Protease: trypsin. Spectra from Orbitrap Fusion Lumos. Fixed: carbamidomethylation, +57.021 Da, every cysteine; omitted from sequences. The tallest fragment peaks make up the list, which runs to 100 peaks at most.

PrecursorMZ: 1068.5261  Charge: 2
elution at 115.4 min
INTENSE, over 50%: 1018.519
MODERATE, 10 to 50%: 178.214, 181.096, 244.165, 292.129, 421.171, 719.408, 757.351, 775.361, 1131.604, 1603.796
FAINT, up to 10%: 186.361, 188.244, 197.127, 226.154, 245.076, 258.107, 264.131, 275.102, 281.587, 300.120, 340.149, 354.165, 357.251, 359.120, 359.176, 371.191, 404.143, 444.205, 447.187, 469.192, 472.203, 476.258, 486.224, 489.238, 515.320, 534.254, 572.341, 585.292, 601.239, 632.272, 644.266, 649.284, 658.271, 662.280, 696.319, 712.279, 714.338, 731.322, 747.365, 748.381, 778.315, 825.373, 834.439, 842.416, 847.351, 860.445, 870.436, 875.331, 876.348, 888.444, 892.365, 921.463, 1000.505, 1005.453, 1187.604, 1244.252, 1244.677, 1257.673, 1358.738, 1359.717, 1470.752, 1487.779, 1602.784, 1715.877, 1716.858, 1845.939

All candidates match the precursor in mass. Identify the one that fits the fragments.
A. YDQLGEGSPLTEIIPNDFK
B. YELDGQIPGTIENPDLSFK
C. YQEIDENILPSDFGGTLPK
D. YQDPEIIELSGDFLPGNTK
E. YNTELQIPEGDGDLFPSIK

Best fit: C
In terms of matched b and y ions, the counts are 0 for A, 1 for B, 21 for C, 1 for D and 0 for E.

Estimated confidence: 99%
Fragment matches: 1018.519 y10; 1131.604 y11; 292.129 b2; 421.171 b3; 244.165 y2; 719.408 y7; 1603.796 y15 13C; 1005.453 b8; 1358.738 y13; 1244.677 y12; 258.107 internal QE; 1602.784 y15; 275.102 b2-NH3; 472.203 internal IDEN; 1000.505 y10-H2O; 359.120 internal DEN; 1487.779 y14; 921.463 y9; 649.284 b5; 892.365 b7; 534.254 b4; 245.076 internal DE; 371.191 internal QEI; 572.341 y6; 404.143 b3-NH3; 515.320 y5; 875.331 b7-NH3; 1715.877 y16; 226.154 y2-H2O; 778.315 b6; 447.187 internal PSDF; 300.120 internal PSD; 357.251 y3; 834.439 y8; 1470.752 y14-NH3; 264.131 a2